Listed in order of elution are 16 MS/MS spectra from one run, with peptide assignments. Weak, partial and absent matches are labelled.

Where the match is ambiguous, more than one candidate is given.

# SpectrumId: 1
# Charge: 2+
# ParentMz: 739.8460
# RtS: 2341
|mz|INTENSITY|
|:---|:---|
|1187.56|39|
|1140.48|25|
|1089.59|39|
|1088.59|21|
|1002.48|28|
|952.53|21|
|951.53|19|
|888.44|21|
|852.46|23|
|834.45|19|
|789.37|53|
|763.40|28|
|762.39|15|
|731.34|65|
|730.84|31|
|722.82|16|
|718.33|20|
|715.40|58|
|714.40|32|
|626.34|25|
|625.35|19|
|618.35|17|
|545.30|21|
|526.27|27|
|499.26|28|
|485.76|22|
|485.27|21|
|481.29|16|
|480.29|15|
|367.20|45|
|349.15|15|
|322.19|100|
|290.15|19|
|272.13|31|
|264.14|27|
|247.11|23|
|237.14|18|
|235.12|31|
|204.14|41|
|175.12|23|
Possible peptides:
1) QYGQNVASH(cam)DFR - 0.60
2) QYGQNVASHD(cam)FR - 0.10
Same sequence; the site is what is uncertain.
Fragment ions under the best match: 322.19 y2, 731.34 precursor-NH3++, 789.37 y6, 1187.56 y10, 730.84 precursor-H2O++, 1002.48 y8, 264.14 a2, 1140.48 b10-NH3, 175.12 y1, 888.44 y7, 718.33 y5, 349.15 b3

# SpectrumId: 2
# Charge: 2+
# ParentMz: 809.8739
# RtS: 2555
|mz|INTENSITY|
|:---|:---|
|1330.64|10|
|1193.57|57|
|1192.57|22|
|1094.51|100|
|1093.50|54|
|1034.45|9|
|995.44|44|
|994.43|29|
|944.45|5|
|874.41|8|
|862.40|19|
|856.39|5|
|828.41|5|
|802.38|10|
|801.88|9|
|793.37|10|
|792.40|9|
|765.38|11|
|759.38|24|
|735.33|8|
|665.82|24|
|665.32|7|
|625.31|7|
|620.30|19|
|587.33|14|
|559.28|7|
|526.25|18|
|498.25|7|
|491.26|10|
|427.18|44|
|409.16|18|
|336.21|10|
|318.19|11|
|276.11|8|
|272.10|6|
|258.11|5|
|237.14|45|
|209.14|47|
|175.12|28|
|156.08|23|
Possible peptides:
1) SW(ox)HVVMQDESTQR - 0.70
Fragment ions: 1093.50 y9, 427.18 b3, 994.43 y8, 175.12 y1, 1192.57 y10, 620.30 y5, 526.25 b4, 409.16 b3-H2O, 336.21 int HVV, 491.26 y4, 735.33 y6, 625.31 b5, 498.25 a4, 665.32 y11++, 272.10 b2-H2O

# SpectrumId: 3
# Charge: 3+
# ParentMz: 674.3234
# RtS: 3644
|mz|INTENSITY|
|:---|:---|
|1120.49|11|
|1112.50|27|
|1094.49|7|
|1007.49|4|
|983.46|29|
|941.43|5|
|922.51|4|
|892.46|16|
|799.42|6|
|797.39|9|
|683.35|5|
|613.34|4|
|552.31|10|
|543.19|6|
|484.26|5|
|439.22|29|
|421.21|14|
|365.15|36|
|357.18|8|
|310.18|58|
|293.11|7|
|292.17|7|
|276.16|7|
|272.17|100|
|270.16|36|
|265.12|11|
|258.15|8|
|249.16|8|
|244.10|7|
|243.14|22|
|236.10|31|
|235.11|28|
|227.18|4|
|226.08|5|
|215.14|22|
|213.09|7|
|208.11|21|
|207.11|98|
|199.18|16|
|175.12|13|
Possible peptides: unidentified

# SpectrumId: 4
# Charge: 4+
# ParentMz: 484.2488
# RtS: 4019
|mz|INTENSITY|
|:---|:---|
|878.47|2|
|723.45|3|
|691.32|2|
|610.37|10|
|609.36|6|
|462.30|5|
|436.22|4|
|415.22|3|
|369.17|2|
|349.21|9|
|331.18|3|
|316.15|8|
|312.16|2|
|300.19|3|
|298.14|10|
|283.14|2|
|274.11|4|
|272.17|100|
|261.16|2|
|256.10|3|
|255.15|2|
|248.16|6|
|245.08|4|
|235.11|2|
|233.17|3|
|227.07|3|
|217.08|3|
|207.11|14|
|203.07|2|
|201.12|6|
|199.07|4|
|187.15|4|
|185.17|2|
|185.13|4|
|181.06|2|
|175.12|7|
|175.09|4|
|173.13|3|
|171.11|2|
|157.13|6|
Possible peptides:
1) IAYGDGVDKHTELVSW(ox)K - 0.30
Fragment ions: 157.13 a2, 436.22 y3, 185.13 b2, 331.18 y2-H2O, 878.47 y7

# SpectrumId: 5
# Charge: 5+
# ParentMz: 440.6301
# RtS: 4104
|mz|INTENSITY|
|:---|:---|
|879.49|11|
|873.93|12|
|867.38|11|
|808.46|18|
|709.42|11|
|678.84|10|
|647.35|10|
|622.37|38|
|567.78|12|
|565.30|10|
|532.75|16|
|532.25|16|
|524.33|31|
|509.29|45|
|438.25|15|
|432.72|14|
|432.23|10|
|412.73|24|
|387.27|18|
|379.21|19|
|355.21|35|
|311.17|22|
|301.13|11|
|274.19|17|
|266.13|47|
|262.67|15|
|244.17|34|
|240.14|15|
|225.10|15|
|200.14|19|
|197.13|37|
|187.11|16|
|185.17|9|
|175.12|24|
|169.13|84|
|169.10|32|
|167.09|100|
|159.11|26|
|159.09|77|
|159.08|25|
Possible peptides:
1) VSAPVNLYHSHDAWLAH(cam)PK - 0.40
Fragment ions: 159.09 imm W, 509.29 y4, 622.37 y5, 244.17 y2, 169.10 b2-H2O, 159.11 a2, 311.17 int PVN, 379.21 int LAH(cam), 808.46 y6, 187.11 b2, 240.14 b3-H2O, 438.25 y3, 879.49 y7, 565.30 int WLAH(cam)

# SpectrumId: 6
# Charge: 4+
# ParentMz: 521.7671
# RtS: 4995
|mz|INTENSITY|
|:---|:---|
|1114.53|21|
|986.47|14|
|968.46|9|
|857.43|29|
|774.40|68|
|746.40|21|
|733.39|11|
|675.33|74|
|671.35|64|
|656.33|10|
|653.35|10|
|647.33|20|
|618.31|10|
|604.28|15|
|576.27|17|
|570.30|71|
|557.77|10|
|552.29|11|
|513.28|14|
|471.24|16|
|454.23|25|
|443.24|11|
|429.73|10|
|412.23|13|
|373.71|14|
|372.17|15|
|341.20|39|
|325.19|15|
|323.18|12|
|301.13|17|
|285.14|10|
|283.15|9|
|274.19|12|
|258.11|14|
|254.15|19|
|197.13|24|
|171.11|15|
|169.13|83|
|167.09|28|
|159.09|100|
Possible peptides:
1) VAYHFGVPVGAEWTGTAH(cam)K - 0.65
2) VAYHFGVPVGAEWTGTAHK(cam) - 0.10
Same sequence; the site is what is uncertain.
Fragment ions under the best match: 159.09 imm W, 169.13 int VP-CO, 675.33 b6, 570.30 y5, 774.40 b7, 671.35 y6, 341.20 y2, 857.43 y7, 454.23 int PVGAE, 197.13 int VP, 1114.53 y10, 746.40 a7, 647.33 a6, 254.15 int GVP, 301.13 int YH, 471.24 b4, 325.19 int PVGA, 171.11 b2, 372.17 int AYH, 258.11 int GAE, 513.28 y4, 986.47 y8, 412.23 y3, 323.18 y2-H2O, 552.29 y5-H2O, 443.24 a4, 618.31 b5, 285.14 int HF, 557.77 y10++, 653.35 y6-H2O, 968.46 y8-H2O

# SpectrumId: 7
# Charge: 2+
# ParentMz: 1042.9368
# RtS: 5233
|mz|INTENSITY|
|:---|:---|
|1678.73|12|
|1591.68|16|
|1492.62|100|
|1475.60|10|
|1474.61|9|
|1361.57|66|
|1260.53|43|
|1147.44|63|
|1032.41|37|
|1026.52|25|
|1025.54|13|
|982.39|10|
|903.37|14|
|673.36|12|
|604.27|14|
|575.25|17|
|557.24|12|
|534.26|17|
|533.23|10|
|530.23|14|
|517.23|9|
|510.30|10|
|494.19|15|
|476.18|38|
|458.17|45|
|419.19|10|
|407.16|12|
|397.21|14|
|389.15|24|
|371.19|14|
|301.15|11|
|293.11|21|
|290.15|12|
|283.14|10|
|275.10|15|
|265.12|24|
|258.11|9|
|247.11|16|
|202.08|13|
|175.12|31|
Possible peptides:
1) EYNSVMTLDED(-h2o)MAANEDR - 0.85
Fragment ions: 1492.62 y13, 1361.57 y12, 1147.44 y10, 1260.53 y11, 476.18 b4-H2O, 1032.41 y9, 175.12 y1, 265.12 a2, 389.15 b3-H2O, 293.11 b2, 575.25 b5-H2O, 1591.68 y14, 275.10 b2-H2O, 494.19 b4, 604.27 y5, 903.37 y8, 202.08 int NS, 290.15 y2, 407.16 b3, 1678.73 y15, 301.15 int NSV, 419.19 y3, 1475.60 y13-H2O M+1, 283.14 int NSV-H2O, 533.23 y4, 1474.61 y13-H2O

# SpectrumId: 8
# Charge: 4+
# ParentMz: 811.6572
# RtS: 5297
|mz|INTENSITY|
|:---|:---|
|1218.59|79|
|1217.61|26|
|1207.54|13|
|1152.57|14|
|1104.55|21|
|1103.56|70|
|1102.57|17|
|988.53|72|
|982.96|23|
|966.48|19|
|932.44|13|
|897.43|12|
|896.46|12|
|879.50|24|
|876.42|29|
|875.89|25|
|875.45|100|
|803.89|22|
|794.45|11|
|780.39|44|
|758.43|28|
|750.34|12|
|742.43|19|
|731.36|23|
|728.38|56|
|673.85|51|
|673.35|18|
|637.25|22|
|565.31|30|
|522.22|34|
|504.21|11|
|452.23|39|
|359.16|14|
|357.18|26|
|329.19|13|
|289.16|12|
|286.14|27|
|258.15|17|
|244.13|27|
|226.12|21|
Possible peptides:
1) FRVEPLHP(ox)DQDQTLVHYSVWPYSASQK - 0.25
2) FRVEPLHPDQDQTLVH(ox)YSVWPYSASQK - 0.10
Same sequence; the site is what is uncertain.
Fragment ions under the best match: 1218.59 b10-NH3, 780.39 y7, 1217.61 b10-H2O, 879.50 b7, 966.48 y8, 742.43 b6, 258.15 y2-NH3, 1152.57 y10, 896.46 b15++

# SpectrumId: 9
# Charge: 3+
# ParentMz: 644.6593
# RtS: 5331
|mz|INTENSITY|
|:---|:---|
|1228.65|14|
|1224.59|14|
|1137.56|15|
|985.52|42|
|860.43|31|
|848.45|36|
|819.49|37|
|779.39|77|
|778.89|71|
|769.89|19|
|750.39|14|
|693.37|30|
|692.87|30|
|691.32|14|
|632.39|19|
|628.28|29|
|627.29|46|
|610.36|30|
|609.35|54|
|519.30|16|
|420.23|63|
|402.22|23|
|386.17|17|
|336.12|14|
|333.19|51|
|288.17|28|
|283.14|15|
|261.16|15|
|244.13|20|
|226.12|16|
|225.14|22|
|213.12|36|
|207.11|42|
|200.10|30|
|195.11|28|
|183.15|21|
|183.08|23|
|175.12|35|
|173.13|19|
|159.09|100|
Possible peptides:
1) (fo)-IAYGDGVDKHTDLVSWK - 0.80
Fragment ions: 159.09 imm W, 779.39 y14++ M+1, 778.89 y14++, 420.23 y3, 333.19 y2, 985.52 y8, 213.12 b2, 848.45 y7, 860.43 y15++, 693.37 y12++ M+1, 692.87 y12++, 195.11 b2-H2O, 402.22 y3-H2O, 244.13 int DK, 632.39 y5, 769.89 y14-H2O++, 519.30 y4, 1228.65 y10, 750.39 y13++, 336.12 int YGD

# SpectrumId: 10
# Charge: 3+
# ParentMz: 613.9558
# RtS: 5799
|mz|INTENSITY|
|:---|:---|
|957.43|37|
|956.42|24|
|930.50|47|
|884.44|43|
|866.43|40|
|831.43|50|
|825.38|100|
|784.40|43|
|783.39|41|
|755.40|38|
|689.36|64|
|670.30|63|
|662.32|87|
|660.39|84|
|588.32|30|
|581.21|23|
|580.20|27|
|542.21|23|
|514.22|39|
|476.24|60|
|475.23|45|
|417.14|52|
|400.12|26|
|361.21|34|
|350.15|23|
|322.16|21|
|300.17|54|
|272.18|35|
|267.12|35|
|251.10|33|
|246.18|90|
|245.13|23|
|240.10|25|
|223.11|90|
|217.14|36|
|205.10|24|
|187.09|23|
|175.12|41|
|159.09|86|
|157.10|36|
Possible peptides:
1) KITD(-h2o)DDLTMYWDDVK - 0.25
2) KITDD(-h2o)DLTMYWDDVK - 0.25
3) KITDDD(-h2o)LTMYWDDVK - 0.25
4) KIT(-h2o)DDDLTMYWDDVK - 0.15
Same sequence; the site is what is uncertain.
Fragment ions under the best match: 825.38 y6, 246.18 y2, 662.32 y5, 159.09 imm W, 670.30 b6, 476.24 y4, 417.14 int WDD, 884.44 b8, 783.39 b7, 866.43 b8-H2O, 755.40 a7, 361.21 y3, 956.42 y7

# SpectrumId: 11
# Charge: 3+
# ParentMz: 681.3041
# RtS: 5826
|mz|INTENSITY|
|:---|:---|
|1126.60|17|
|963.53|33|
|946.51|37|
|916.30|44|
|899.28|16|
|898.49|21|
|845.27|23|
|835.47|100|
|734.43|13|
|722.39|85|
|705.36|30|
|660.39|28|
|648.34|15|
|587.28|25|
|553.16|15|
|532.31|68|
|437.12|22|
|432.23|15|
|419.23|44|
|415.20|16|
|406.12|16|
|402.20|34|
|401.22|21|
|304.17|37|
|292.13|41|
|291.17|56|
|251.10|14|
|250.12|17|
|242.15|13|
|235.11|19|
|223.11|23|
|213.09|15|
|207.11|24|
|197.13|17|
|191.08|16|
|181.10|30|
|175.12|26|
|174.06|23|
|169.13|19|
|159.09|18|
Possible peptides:
1) MNC(cam)M(ox)EYAYQLW(kyn)LQGSK - 0.80
2) M(ox)NC(cam)MEYAYQLW(kyn)LQGSK - 0.05
Same sequence; the site is what is uncertain.
Fragment ions under the best match: 835.47 y7, 722.39 y6, 532.31 y5, 291.17 y3, 916.30 b7, 419.23 y4, 292.13 int YQ, 304.17 int LW(kyn), 946.51 y8-NH3, 402.20 y4-NH3, 963.53 y8, 705.36 y6-NH3, 207.11 int YA-CO, 845.27 b6, 437.12 int C(cam)M(ox)E, 401.22 y4-H2O, 235.11 int YA, 159.09 imm W, 1126.60 y9, 899.28 b7-NH3, 406.12 b3, 553.16 b4, 432.23 int QLW(kyn), 242.15 int QL

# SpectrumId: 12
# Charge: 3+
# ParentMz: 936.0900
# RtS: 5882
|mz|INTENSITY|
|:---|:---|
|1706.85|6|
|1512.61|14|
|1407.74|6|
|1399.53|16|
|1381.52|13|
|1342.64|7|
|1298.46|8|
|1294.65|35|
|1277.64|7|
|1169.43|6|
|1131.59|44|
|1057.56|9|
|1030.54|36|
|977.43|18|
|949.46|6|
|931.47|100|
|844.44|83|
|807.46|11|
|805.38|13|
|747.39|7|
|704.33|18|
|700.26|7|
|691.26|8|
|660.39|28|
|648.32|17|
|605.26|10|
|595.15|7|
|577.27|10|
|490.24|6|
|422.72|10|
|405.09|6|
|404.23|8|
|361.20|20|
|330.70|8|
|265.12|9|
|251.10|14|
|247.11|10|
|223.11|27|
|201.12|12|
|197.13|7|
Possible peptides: unassigned

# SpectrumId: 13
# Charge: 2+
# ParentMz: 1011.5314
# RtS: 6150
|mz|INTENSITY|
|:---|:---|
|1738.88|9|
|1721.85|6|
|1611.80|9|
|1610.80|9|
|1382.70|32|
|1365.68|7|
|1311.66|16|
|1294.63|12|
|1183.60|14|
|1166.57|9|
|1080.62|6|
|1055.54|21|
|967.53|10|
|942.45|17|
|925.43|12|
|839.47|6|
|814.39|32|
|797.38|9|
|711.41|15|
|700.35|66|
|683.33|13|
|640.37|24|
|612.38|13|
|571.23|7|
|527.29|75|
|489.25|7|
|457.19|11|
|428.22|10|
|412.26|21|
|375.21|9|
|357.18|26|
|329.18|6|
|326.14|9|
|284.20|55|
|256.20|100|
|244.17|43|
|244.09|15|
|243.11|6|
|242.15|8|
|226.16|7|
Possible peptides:
1) (cam)-ILQDIAQQLQNPNNMPK - 0.75
Fragment ions: 256.20 a2, 527.29 b4, 700.35 y6, 284.20 b2, 244.17 y2, 814.39 y7, 1382.70 y12, 357.18 int LQD, 640.37 b5, 1055.54 y9, 412.26 b3, 942.45 y8, 1311.66 y11, 711.41 b6, 244.09 int QD, 1183.60 y10, 612.38 a5, 1294.63 y11-NH3, 925.43 y8-NH3, 457.19 int PNNM, 428.22 int QDIA, 967.53 b8, 1611.80 y14 M+1, 375.21 y3, 1166.57 y10-NH3, 1738.88 y15, 1610.80 y14, 242.15 int LQ, 226.16 y2-H2O, 1365.68 y12-NH3, 489.25 y4, 839.47 b7, 1080.62 b9, 243.11 int QN, 1721.85 y15-NH3

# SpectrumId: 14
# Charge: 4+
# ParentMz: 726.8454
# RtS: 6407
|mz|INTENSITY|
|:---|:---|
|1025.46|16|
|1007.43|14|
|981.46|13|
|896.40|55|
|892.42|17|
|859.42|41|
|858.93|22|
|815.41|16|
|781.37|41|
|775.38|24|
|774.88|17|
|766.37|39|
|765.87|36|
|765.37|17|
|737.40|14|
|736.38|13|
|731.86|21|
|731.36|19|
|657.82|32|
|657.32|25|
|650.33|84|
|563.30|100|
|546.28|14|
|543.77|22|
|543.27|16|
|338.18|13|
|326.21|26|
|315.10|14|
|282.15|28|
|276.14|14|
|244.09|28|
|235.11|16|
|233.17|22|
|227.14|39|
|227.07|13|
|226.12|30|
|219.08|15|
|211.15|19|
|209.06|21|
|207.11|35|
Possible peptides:
1) (ac)-AIVMAHAPDHVEFSVSFQDMSPQYR - 0.40
Fragment ions: 563.30 y4, 650.33 y5, 896.40 y7, 781.37 y6, 227.14 b2, 207.11 int FS-CO, 657.82 b12++ M+1, 226.12 int PQ, 282.15 y4++, 244.09 int QD, 326.21 b3, 657.32 b12++, 543.77 b10++ M+1, 765.37 b14-H2O++, 543.27 b10++, 235.11 int FS, 219.08 int MS, 276.14 int FQ, 546.28 y4-NH3, 1007.43 y8-NH3, 736.38 b7, 338.18 y2

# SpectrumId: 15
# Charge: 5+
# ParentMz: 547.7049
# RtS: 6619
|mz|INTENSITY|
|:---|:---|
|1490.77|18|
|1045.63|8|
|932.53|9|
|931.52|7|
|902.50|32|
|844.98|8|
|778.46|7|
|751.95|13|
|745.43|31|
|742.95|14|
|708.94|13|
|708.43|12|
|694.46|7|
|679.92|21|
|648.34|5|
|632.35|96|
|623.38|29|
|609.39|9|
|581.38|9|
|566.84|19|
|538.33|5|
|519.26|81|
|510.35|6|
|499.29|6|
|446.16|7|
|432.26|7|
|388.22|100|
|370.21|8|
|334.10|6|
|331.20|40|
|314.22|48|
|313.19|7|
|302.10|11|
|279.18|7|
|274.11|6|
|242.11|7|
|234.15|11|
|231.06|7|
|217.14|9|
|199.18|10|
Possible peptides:
1) KK(cam)PVALLMHGLLGSADDWLLMGPSK - 0.35
2) K(cam)KPVALLMHGLLGSADDWLLMGPSK - 0.30
3) (cam)-KKPVALLMHGLLGSADDWLLMGPSK - 0.10
Same sequence; the site is what is uncertain.
Fragment ions under the best match: 388.22 y4, 632.35 y6, 519.26 y5, 314.22 b2, 331.20 y3, 902.50 b17++, 745.43 y7, 623.38 b11++, 679.92 b12++, 566.84 b10++, 742.95 b14-H2O++, 708.94 b13++ M+1, 751.95 b14++, 708.43 b13++, 234.15 y2, 581.38 b5, 844.98 b16++, 370.21 y4-H2O, 313.19 y3-H2O, 778.46 b15-H2O++, 931.52 y8, 694.46 b6, 242.11 int GPS, 231.06 int DD, 510.35 b4, 538.33 b9++

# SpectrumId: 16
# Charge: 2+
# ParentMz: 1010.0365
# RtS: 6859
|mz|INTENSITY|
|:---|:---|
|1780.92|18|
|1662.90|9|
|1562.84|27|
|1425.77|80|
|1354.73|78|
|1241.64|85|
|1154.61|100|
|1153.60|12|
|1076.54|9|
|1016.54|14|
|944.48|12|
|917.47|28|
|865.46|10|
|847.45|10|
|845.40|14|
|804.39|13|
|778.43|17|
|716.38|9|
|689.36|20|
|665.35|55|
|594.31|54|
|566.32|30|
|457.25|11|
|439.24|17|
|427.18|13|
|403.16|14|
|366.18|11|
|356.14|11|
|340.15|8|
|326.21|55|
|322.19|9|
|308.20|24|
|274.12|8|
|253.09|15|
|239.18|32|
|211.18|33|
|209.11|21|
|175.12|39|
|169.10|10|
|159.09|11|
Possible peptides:
1) (+26)-IVSMHALSPIVYMNYVR - 0.90
Fragment ions: 1154.61 y9, 1241.64 y10, 1425.77 y12, 1354.73 y11, 326.21 b3, 665.35 b6, 594.31 b5, 175.12 y1, 211.18 a2, 239.18 b2, 566.32 a5, 1562.84 y13, 308.20 b3-H2O, 209.11 int HA, 1780.92 y15, 778.43 b7, 439.24 b4-H2O, 845.40 y6, 427.18 int SMHA, 944.48 y7, 457.25 b4, 356.14 int SMH, 865.46 b8, 847.45 b8-H2O, 322.19 int HAL, 340.15 int MHA

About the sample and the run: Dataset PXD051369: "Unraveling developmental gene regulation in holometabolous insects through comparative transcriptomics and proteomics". Organism of origin: Bombyx mori. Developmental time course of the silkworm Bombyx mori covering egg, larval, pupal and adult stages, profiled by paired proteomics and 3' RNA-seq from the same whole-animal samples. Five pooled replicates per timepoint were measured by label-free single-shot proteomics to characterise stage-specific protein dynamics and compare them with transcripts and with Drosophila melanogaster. Recorded for this sample: material: whole animal; time: egg, freshly laid (white); stage: egg. Enzymatic digestion was performed using trypsin. Measured on Orbitrap Exploris 480 (HCD).